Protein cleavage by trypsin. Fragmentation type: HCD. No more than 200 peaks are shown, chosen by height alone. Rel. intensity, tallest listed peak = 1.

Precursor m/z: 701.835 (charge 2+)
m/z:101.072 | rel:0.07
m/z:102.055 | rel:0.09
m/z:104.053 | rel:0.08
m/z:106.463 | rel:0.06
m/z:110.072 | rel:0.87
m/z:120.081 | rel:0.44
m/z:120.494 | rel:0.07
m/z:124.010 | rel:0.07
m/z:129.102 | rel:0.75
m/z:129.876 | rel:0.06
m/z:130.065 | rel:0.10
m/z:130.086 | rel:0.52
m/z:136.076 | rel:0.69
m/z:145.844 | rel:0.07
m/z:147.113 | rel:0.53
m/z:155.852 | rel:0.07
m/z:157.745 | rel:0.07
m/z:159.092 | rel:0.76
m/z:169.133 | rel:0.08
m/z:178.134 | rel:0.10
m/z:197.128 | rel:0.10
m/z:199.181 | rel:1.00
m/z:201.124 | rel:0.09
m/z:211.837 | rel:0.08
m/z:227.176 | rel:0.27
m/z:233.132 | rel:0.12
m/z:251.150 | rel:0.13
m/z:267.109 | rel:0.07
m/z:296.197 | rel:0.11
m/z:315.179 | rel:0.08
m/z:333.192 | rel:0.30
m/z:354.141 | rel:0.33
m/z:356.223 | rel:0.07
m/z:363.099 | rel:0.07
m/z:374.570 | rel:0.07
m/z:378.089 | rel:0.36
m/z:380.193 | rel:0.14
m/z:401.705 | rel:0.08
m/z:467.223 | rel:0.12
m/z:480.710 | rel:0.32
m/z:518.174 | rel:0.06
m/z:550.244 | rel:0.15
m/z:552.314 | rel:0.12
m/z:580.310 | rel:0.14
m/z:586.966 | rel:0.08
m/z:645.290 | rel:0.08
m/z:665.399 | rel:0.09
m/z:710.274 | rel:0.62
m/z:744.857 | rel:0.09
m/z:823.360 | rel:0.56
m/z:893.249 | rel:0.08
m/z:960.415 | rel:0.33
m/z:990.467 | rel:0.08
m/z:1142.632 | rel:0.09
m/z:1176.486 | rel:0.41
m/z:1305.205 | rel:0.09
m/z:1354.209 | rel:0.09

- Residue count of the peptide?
  Peptide length = 11 residues.

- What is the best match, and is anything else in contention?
    ILSEHLC(+57.02)GC(+57.02)WK, 0.99

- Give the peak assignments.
  immonium E (102.06) | immonium H (110.07) | y1-H2O (129.10) | y1-NH3 (130.09) | y1 (147.11) | immonium W (159.09) | a2 (199.18) | internal LS (201.12) | b2 (227.18) | internal HL (251.15) | internal EH (267.11) | b3-H2O (296.20) | y2-H2O (315.18) | y2 (333.19) | internal SEH (354.14) | internal C(+57.02)GC(+57.02) (378.09) | internal EHL (380.19) | internal LSEH (467.22) | y7 2+ (480.71) | y4 (550.24) | a5 (552.31) | b5 (580.31) | y10 2+ (645.29) | y5 (710.27) | y6 (823.36) | y7 (960.42) | y9 (1176.49)

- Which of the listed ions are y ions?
  y1, y2, y4, y5, y6, y7, y9 and y10.